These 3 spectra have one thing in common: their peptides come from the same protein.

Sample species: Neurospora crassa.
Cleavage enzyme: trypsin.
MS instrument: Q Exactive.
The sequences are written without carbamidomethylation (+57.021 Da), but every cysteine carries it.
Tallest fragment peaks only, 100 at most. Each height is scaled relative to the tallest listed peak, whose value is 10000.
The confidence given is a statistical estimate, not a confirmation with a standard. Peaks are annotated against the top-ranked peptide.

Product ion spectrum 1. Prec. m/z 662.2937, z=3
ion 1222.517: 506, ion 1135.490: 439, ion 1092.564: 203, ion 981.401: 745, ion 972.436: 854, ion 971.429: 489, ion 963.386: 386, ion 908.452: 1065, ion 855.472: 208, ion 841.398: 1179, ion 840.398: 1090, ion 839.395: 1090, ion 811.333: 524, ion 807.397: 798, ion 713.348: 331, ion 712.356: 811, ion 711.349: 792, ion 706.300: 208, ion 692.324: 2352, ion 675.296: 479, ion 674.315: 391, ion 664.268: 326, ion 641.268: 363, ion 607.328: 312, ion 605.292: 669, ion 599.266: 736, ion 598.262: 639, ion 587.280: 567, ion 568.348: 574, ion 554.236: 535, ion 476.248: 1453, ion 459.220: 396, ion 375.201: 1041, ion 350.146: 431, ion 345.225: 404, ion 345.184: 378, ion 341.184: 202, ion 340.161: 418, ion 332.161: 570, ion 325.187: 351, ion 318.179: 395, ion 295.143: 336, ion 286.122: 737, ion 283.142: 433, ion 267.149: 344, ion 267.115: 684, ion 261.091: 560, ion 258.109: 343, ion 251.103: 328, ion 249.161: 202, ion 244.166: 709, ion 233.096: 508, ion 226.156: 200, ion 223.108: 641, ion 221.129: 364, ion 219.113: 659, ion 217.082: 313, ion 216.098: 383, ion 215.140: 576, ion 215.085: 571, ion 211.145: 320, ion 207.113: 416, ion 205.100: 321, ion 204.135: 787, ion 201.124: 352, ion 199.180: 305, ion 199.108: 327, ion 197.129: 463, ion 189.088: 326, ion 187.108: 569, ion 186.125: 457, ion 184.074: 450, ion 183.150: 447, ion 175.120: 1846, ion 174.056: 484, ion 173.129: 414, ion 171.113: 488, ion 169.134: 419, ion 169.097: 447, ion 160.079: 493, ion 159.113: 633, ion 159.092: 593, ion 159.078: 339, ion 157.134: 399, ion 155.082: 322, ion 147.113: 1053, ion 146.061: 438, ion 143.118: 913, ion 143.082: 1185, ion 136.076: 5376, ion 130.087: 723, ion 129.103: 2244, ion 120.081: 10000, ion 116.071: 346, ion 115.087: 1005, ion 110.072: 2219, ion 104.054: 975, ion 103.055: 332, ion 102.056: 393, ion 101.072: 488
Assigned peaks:
147.113,y1 +K
204.135,y2 +G
318.179,y3 +N
375.201,y4 +G
476.248,y5 +T
605.292,y6 +E
692.324,y7 +S
839.395,y8 +F
143.082,b2 +AA
258.109,b3 +D
664.268,b7
811.333,b8 +F
129.103,y1-H2O
130.087,y1-NH3
186.125,y2-H2O
187.108,y2-NH3
459.220,y5-NH3
587.280,y6-H2O
674.315,y7-H2O
675.296,y7-NH3
981.401,b10-H2O
115.087,a2
350.146,PDH internal
554.236,PDHGF internal
641.268,PDHGFS internal
102.056,imm E
110.072,imm H
120.081,imm F
840.398,y8 13C
841.398,y8 13C2
First choice: AADPDHGFSTFFSETGNGK
Confidence: 99%
Other contenders: -

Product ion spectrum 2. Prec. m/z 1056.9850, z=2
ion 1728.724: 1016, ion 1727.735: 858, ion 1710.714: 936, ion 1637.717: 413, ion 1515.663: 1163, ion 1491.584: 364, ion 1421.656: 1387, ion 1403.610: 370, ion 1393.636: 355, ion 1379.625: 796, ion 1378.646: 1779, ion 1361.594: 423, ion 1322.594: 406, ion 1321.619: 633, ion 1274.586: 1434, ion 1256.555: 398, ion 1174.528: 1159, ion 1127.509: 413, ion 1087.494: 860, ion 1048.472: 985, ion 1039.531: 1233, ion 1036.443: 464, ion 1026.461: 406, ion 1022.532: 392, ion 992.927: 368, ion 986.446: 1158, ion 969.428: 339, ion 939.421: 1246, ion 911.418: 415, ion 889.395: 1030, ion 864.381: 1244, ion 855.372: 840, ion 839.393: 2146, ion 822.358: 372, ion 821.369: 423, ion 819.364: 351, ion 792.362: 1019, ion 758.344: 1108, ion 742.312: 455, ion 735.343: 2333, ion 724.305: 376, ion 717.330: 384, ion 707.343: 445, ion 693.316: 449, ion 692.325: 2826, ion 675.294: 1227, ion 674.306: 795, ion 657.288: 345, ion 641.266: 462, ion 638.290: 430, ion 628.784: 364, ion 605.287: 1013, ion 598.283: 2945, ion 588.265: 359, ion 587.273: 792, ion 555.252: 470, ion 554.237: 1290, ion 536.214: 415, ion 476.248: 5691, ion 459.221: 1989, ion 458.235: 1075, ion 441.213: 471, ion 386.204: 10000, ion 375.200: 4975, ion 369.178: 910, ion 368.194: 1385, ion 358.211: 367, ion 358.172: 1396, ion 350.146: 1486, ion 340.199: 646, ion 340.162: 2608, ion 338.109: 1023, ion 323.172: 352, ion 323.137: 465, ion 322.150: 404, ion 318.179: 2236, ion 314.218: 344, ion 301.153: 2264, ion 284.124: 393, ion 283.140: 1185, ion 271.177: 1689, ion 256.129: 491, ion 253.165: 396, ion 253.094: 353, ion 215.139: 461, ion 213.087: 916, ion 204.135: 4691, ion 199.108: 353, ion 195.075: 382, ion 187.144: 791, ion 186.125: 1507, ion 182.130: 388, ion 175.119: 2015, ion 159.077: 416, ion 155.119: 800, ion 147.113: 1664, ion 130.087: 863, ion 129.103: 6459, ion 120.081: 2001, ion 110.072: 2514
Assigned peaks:
147.113,y1 +K
204.135,y2 +G
318.179,y3 +N
375.200,y4 +G
476.248,y5 +T
605.287,y6 +E
692.325,y7 +S
839.393,y8 +F
986.446,y9 +F
1087.494,y10 +T
1174.528,y11 +S
1321.619,y12 +F
1378.646,y13 +G
1515.663,y14 +H
758.344,y14^2
1727.735,y16 +PD
864.381,y16^2
992.927,y19^2 +AAD
271.177,b3 +KAA
386.204,b4 +D
598.283,b6 +PD
735.343,b7 +H
792.362,b8 +G
939.421,b9 +F
1026.461,b10 +S
1127.509,b11 +T
1274.586,b12 +F
1421.656,b13 +F
1637.717,b15 +SE
819.364,b15^2
129.103,y1-H2O
130.087,y1-NH3
186.125,y2-H2O
301.153,y3-NH3
358.172,y4-NH3
458.235,y5-H2O
459.221,y5-NH3
587.273,y6-H2O
588.265,y6-NH3
674.306,y7-H2O
675.294,y7-NH3
821.369,y8-H2O
822.358,y8-NH3
969.428,y9-NH3
1361.594,y13-NH3
1710.714,y16-NH3
855.372,y16-H2O^2
182.130,b2-H2O
253.165,b3-H2O
368.194,b4-H2O
369.178,b4-NH3
717.330,b7-H2O
555.252,b11-H2O^2
1256.555,b12-H2O
628.784,b12-H2O^2
1403.610,b13-H2O
889.395,b17-H2O^2
358.211,a4
707.343,a7
1048.472,parent-NH3^2
159.077,TG internal
213.087,DP internal
253.094,DH internal
284.124,ADP internal
350.146,PDH internal
554.237,PDHGF internal
641.266,PDHGFS internal
110.072,imm H
120.081,imm F
1728.724,y16 13C
First choice: KAADPDHGFSTFFSETGNGK
Confidence: 99%
Other contenders: -

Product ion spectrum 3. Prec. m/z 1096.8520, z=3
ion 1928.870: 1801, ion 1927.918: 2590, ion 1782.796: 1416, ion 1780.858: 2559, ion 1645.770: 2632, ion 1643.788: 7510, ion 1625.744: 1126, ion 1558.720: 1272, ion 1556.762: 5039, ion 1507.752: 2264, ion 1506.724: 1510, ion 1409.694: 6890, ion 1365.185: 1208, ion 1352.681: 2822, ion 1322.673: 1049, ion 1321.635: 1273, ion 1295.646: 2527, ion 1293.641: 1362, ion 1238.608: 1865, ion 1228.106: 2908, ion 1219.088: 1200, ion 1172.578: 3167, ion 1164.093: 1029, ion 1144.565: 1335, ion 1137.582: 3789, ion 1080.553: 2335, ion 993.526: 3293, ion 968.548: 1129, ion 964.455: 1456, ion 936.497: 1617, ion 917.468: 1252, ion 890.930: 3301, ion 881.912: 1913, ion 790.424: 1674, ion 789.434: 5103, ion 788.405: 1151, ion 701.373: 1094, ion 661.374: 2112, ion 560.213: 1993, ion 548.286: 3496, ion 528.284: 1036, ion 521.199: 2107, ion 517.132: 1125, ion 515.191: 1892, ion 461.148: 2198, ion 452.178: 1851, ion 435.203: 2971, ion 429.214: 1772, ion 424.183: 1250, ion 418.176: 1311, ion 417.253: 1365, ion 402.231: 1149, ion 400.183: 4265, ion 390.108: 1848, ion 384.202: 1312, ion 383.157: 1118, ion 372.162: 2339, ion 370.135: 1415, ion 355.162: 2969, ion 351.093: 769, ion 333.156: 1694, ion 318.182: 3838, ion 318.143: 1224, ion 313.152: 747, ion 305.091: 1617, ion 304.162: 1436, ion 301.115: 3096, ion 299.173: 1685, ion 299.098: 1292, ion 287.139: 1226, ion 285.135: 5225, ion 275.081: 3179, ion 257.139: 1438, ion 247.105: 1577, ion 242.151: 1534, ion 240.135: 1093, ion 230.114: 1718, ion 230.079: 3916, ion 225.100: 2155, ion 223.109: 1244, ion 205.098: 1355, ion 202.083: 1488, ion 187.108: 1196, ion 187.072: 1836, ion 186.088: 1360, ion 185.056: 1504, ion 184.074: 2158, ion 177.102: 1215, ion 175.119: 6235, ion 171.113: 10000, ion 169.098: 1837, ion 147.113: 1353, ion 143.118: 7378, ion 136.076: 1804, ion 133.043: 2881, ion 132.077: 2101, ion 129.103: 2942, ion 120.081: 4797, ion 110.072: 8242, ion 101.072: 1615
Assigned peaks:
175.119,y1 +R
304.162,y2 +E
435.203,y3 +M
548.286,y4 +L
661.374,y5 +L
789.434,y7 +GA
936.497,y8 +F
993.526,y9 +G
1080.553,y10 +S
1137.582,y11 +G
1238.608,y12 +T
1295.646,y13 +G
1352.681,y14 +G
1409.694,y15 +G
1556.762,y16 +F
1643.788,y17 +S
1780.858,y18 +H
890.930,y18^2
1927.918,y19 +F
964.455,y19^2
1172.578,y23^2
1365.185,y27^2
171.113,b2 +VA
400.183,b4 +DN
560.213,b5 +C
1645.770,b15
287.139,y2-NH3
418.176,y3-NH3
881.912,y18-H2O^2
1228.106,y24-NH3^2
383.157,b4-NH3
143.118,a2
177.102,GF-CO internal
184.074,GSG-H2O internal
186.088,QG internal
187.072,AD internal
202.083,GSG internal
205.098,GF internal
225.100,HS internal
230.079,DN internal
242.151,LQ internal
257.139,FH-CO internal
275.081,NC internal
285.135,FH internal
299.173,GLQ internal
301.115,ADN internal
305.091,CSG internal
318.182,GFL internal
333.156,QGF internal
384.202,VFH internal
390.108,DNC internal
417.253,GFLV internal
461.148,ADNC internal
101.072,imm Q
110.072,imm H
120.081,imm F
133.043,imm C(cam)
First choice: VADNCSGLQGFLVFHSFGGGTGSGFGALLMER
Confidence: 99%
Other contenders: -

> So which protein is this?
Tubulin alpha-B chain (tba-2, P38669).

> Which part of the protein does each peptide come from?
KAADPDHGFSTFFSETGNGK (41-60), AADPDHGFSTFFSETGNGK (42-60), VADNCSGLQGFLVFHSFGGGTGSGFGALLMER (125-156).

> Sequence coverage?
Out of 449 residues, 52; that is 12%.